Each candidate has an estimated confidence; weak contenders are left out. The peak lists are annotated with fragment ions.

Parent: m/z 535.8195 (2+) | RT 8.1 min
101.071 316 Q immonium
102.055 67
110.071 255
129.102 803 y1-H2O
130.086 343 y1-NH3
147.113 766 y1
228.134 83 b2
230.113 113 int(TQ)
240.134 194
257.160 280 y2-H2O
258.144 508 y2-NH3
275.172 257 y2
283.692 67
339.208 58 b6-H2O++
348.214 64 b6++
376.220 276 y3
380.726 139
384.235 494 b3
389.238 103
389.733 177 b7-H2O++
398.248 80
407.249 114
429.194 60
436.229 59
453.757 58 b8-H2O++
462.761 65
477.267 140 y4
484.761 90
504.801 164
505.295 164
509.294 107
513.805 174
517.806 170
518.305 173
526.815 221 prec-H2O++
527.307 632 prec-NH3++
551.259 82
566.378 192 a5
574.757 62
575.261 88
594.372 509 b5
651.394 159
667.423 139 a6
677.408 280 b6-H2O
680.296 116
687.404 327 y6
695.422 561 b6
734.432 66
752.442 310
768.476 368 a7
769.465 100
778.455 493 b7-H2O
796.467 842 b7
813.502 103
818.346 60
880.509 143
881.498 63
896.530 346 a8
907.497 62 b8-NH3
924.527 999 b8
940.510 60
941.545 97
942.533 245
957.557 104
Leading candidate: LNRPITTQK (confidence 99%)
Formula: C46H83N15O14
Calculated monoisotopic mass: 1069.6244 Da
Precursor mass error: +0.1 ppm
Bonds covered: 6 of 8
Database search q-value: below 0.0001
Protein's organism: Akkermansia muciniphila
Residues whose order the peaks leave open: L1-N2, P4-I5

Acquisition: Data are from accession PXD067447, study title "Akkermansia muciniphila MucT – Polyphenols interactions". The biological source of the sample is Akkermansia muciniphila ATCC BAA-835. Sample conditions: strain: MucT (ATCC BAA-835); material: cells; medium: basal medium; treatment: vehicle control; time: 12 h. The proteins were cleaved with trypsin. Recorded with HCD fragmentation (instrument: Orbitrap Exploris 480).